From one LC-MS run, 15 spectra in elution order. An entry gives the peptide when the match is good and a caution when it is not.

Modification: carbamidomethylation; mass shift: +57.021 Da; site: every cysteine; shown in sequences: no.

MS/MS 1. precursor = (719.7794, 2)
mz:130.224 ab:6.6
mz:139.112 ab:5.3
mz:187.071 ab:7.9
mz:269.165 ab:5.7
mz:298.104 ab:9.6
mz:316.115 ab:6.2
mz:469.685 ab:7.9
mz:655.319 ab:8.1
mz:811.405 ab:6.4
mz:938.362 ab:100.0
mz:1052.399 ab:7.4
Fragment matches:
y8: 938.362
y8(2+): 469.685
y9: 1052.399
b3: 316.115
b3-H2O: 298.104
internal-AD: 187.071
Best hit: EADANPSCAGMCR (confidence 90%)
Molecular formula: C53H87N19O22S3
Theoretical neutral mass: 1437.5435 Da
Error: +0.5 ppm
Intensity explained: 81%
Source protein: Nuclear pore complex protein Nup85 (Nup85, Q8R480)

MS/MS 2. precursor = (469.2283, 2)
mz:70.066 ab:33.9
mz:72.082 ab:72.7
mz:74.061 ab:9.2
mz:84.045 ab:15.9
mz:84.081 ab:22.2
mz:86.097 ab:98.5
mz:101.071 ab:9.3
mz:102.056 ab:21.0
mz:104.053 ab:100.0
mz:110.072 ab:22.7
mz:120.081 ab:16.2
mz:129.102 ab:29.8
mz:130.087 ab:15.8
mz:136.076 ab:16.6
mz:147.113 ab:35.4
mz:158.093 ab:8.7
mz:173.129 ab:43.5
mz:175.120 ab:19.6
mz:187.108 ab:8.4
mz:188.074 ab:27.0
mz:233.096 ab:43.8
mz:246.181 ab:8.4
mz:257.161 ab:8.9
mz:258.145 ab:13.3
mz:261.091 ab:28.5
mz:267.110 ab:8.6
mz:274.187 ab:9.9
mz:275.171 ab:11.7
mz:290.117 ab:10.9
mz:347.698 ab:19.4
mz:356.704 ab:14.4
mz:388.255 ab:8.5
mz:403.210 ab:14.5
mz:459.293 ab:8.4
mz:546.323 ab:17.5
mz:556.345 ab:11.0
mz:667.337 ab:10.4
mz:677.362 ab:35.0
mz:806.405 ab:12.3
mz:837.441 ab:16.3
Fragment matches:
y1: 147.113
y2: 275.171
y3: 388.255
y4: 459.293
y5: 546.323
y6: 677.362
y7: 806.405
b2: 261.091
y1-H2O: 129.102
y1-NH3: 130.087
y2-H2O: 257.161
y2-NH3: 258.145
a2: 233.096
internal-MSA: 290.117
imm(E-H2O): 84.045
imm(K-NH3): 84.081
imm(L/I): 86.097
imm(Q): 101.071
imm(E): 102.056
imm(M): 104.053
Best hit: MEMSALQK (confidence 99%)
Molecular formula: C38H68N10O13S2
Theoretical neutral mass: 936.4409 Da
Error: +1.2 ppm
Intensity explained: 58%
Source protein: Chromodomain-helicase-DNA-binding protein 1 (Chd1, P40201)

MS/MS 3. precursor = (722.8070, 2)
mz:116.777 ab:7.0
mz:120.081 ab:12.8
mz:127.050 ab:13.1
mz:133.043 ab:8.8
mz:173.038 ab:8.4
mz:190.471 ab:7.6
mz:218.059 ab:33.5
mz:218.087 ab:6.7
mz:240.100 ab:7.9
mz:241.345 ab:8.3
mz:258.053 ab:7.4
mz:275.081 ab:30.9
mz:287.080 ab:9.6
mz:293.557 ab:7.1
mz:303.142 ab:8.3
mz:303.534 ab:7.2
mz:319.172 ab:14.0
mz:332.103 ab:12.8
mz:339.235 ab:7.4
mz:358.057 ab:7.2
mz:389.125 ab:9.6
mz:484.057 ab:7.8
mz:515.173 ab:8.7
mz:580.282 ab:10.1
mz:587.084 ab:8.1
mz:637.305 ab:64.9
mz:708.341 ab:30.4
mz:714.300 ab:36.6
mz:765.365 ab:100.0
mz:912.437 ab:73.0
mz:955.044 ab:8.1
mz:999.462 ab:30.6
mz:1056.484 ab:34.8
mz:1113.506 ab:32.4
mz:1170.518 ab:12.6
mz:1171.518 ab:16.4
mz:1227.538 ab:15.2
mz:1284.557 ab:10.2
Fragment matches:
y5: 637.305
y6: 708.341
y9: 1056.484
y10: 1170.518
b2: 275.081
b3: 389.125
b2-NH3: 258.053
prec-NH3(2+): 714.300
imm(F): 120.081
imm(C(cam)): 133.043
y10 M+1: 1171.518
Best hit: NCNNSFAKCSSR (confidence 90%)
Molecular formula: C55H89N21O21S2
Theoretical neutral mass: 1443.5983 Da
Error: +0.8 ppm
Intensity explained: 36%
Source protein: Macrophage colony-stimulating factor 1 (Csf1, P07141)

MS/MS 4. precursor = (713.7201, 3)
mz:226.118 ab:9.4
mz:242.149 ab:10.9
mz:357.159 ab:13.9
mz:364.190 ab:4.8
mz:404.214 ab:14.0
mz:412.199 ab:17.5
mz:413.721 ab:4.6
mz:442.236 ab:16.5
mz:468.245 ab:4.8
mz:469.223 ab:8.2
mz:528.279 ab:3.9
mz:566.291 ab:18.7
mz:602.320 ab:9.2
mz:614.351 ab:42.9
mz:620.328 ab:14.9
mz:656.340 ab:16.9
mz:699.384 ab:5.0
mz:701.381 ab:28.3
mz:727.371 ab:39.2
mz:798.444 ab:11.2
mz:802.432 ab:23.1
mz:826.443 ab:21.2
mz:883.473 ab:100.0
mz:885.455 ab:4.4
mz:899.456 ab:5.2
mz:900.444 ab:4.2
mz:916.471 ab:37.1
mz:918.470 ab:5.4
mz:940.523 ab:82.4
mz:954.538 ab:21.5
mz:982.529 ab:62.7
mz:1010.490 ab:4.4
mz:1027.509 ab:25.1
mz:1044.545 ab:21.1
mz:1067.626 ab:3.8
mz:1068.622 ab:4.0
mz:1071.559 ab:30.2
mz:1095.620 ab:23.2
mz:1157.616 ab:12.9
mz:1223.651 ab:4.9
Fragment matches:
y4: 404.214
y6: 614.351
y7: 701.381
y8: 802.432
y9: 916.471
y10: 1044.545
y11: 1157.616
b4: 528.279
b5: 656.340
b6: 727.371
b6(2+): 364.190
b7: 826.443
b7(2+): 413.721
b8: 883.473
b8(2+): 442.236
b9: 982.529
b10: 1095.620
y9-NH3: 899.456
y10-NH3: 1027.509
y12-NH3(2+): 620.328
a7: 798.444
a9: 954.538
a10: 1067.626
internal-IQ: 242.149
internal-PLGAE: 468.245
a10 M+1: 1068.622
Best hit: RLEEQAVGVIQNTSPLGAEK (confidence 99%)
Molecular formula: C91H155N27O32
Theoretical neutral mass: 2138.1331 Da
Error: +2.5 ppm
Intensity explained: 72%
Source protein: Nesprin-3 (Syne3, Q4FZC9)

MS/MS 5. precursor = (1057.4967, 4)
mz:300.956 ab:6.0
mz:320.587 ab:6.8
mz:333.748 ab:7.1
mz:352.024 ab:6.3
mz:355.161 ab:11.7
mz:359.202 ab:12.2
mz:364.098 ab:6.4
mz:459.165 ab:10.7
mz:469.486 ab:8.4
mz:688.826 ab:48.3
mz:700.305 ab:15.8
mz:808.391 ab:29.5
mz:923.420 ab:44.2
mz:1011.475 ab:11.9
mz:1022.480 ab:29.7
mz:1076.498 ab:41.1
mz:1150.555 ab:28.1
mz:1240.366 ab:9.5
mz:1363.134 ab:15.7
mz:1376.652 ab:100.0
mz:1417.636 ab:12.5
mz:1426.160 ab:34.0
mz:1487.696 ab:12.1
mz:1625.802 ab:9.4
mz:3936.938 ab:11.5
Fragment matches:
y3: 359.202
y7: 808.391
y8: 923.420
y9: 1022.480
y10: 1150.555
y12: 1376.652
y12(2+): 688.826
b21(2+): 1076.498
b27(2+): 1426.160
y13-NH3: 1487.696
b27-NH3(2+): 1417.636
internal-QPE: 355.161
internal-PCNS: 459.165
internal-PCNSLQ: 700.305
Best hit: GPIQTLGHTDESASDKGPTQMPCNSLQPEQVDSFQSSPR (confidence 60%)

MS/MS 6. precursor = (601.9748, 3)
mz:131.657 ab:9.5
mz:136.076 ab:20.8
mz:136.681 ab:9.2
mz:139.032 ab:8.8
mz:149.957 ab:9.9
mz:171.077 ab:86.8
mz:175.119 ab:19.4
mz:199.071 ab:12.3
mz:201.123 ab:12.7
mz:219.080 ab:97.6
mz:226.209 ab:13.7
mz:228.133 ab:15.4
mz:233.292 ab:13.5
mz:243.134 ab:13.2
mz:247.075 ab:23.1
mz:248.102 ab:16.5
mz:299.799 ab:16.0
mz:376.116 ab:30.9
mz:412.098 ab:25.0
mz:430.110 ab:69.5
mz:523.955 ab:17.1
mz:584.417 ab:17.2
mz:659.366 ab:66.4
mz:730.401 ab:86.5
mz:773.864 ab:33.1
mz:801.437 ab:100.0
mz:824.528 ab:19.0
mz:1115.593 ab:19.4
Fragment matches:
y1: 175.119
y5: 659.366
y6: 730.401
y7: 801.437
y10: 1115.593
b2: 247.075
b3: 376.116
a2: 219.080
internal-LS: 201.123
internal-EL: 243.134
imm(Y): 136.076
Best hit: DMELLSNSLAAYAHIR (confidence 90%)
Molecular formula: C78H126N22O25S
Theoretical neutral mass: 1802.8985 Da
Error: +2.2 ppm
Intensity explained: 56%
Source protein: Protein eva-1 homolog B (Eva1b, Q8K2Y3)

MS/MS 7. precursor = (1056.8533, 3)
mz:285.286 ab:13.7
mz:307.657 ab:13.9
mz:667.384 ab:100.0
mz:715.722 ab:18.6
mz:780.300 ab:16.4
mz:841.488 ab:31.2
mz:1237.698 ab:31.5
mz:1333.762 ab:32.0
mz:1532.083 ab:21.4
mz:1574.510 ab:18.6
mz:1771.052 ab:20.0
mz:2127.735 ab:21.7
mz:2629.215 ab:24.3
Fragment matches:
y9: 841.488
y14: 1333.762
y14(2+): 667.384
Best hit: NTAPAGYQCPSCNGPIFPPANLAGPVASALR (confidence 60%)

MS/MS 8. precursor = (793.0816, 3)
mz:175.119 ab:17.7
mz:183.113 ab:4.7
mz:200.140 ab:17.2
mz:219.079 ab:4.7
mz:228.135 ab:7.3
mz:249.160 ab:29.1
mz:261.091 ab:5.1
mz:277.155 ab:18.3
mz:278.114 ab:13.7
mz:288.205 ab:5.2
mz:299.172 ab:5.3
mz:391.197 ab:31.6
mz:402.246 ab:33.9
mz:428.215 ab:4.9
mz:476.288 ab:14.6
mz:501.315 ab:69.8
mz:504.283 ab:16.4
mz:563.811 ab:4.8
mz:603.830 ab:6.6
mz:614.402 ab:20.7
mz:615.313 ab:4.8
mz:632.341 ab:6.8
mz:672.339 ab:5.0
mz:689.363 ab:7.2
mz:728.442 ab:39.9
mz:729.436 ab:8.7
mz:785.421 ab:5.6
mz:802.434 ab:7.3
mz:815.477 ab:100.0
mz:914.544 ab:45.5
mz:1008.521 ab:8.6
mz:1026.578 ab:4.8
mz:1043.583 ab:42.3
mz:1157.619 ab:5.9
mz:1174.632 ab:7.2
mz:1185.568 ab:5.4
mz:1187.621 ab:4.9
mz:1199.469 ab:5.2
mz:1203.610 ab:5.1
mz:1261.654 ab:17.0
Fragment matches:
y1: 175.119
y2: 288.205
y3: 402.246
y4: 501.315
y5: 614.402
y6: 728.442
y7: 815.477
y8: 914.544
y9: 1043.583
y10: 1174.632
y11: 1261.654
b2: 277.155
b3: 391.197
b4: 504.283
b5: 632.341
b6: 689.363
b11: 1203.610
b5-NH3: 615.313
b6-NH3: 672.339
b7-NH3: 785.421
a2: 249.160
a4: 476.288
internal-NI-CO: 200.140
internal-SM: 219.079
internal-NI: 228.135
internal-ME: 261.091
internal-YN: 278.114
internal-IQG: 299.172
internal-QGIE: 428.215
Best hit: LYNIQGIEGQSMEVSNIVNIR (confidence 99%)
Molecular formula: C102H169N29O34S
Theoretical neutral mass: 2376.2107 Da
Error: +5.1 ppm
Intensity explained: 90%
Source protein: Alpha-mannosidase 2 (Man2a1, P27046)

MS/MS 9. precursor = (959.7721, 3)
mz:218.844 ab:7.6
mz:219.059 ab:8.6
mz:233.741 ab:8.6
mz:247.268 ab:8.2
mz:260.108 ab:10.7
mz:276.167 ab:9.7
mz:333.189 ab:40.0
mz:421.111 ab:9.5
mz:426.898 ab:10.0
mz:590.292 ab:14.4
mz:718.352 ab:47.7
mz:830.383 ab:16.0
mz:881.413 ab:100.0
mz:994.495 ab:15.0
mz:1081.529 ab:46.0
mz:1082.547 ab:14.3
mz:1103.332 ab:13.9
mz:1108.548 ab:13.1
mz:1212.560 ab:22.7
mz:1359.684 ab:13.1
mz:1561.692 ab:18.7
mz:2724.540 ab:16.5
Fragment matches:
y2: 276.167
y3: 333.189
y5: 590.292
y6: 718.352
y7: 881.413
y8: 994.495
y9: 1081.529
y10: 1212.560
y13: 1561.692
b2: 260.108
b8: 830.383
Best hit: MQAQNSAVQGGMIDSFMSIYQQEGTR (confidence 90%)
Molecular formula: C119H189N35O42S3
Theoretical neutral mass: 2876.2891 Da
Error: +1.8 ppm
Intensity explained: 73%
Source protein: Kidney mitochondrial carrier protein 1 (Slc25a30, Q9CR58)

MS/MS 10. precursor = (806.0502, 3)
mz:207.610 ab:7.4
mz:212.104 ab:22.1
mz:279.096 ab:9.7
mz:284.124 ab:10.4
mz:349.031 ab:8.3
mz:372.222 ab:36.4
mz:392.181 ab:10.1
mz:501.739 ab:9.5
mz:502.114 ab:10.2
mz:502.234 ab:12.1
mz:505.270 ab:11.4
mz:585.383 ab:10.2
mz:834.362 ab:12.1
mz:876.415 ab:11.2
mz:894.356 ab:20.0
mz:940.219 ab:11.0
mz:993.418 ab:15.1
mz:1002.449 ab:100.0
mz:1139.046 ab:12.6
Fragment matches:
y3: 372.222
y7: 834.362
y9: 1002.449
y9(2+): 501.739
b7-NH3: 876.415
internal-PN: 212.104
internal-PAD: 284.124
Best hit: FNLNQYLPNFYPADMSEPQK (confidence 60%)

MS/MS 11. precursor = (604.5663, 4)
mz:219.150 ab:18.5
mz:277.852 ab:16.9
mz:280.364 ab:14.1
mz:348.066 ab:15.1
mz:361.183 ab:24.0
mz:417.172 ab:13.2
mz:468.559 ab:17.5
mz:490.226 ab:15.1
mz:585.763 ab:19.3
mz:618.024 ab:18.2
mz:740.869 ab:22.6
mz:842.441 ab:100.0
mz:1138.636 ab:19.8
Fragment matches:
y3: 361.183
y4: 490.226
y8: 842.441
y14-NH3(2+): 740.869
a2: 219.150
Best hit: VFTTQELVQAFTHAPAALEADR (confidence 60%)

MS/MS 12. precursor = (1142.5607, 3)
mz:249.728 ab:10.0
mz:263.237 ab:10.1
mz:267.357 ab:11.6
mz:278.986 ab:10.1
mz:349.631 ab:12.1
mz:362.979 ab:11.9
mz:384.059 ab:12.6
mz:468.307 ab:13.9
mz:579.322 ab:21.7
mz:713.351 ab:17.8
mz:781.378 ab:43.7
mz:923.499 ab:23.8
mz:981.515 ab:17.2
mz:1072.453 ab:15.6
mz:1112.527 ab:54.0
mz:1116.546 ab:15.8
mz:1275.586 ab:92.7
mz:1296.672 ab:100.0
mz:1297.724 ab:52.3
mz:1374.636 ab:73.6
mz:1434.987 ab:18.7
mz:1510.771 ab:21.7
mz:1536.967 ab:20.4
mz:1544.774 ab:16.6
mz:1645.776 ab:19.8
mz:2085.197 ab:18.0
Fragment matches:
y5: 579.322
y7: 781.378
y10: 1112.527
y11: 1275.586
y12: 1374.636
y14: 1544.774
Best hit: NLESAQWELGIEPTNQAAVVYTTESDGSFLR (confidence 60%)

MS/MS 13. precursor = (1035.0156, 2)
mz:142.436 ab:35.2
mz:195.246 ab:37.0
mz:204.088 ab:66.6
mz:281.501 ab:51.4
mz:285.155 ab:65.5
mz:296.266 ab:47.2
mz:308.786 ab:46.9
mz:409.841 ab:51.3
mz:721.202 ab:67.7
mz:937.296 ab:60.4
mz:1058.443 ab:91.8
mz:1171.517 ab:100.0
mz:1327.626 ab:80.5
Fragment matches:
y9: 1058.443
y10: 1171.517
y12: 1327.626
b3: 285.155
Best hit: NGLLSSGIGVISFMQSDMGR (confidence 60%)

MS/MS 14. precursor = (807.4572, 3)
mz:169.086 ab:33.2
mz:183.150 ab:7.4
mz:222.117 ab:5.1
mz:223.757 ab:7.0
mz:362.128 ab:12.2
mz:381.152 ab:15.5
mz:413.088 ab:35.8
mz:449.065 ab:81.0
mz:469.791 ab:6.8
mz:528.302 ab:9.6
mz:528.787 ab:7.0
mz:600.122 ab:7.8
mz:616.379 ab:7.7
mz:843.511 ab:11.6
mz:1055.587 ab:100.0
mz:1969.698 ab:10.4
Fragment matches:
y5: 616.379
y7: 843.511
y9: 1055.587
y9(2+): 528.302
Best hit: NTMAELVVPIALLPDNILSQIR (confidence 60%)

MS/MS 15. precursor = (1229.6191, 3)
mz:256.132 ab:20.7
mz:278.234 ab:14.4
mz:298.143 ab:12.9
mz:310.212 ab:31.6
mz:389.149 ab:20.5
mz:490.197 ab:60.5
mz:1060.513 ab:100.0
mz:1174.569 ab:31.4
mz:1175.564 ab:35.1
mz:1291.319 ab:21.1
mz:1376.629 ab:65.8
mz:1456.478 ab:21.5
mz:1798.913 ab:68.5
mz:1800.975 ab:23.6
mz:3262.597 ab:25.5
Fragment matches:
y10: 1060.513
y11: 1174.569
y13: 1376.629
y17: 1798.913
b3: 389.149
b4: 490.197
internal-VPI: 310.212
y11 M+1: 1175.564
Best hit: DCLTPVMAVSMLTLQEVPIVIMANPDLEGSLDSK (confidence 60%)

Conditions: This one is from Mus musculus. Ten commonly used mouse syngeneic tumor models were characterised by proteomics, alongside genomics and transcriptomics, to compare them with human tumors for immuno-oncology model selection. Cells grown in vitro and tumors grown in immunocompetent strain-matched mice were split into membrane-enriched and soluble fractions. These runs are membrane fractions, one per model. Sample conditions: strain: LLCsr; tumor type: lung cancer; extract: membrane-enriched fraction. Peptides were produced with trypsin as the protease. Instrument used: Q Exactive. Fragmentation used: HCD.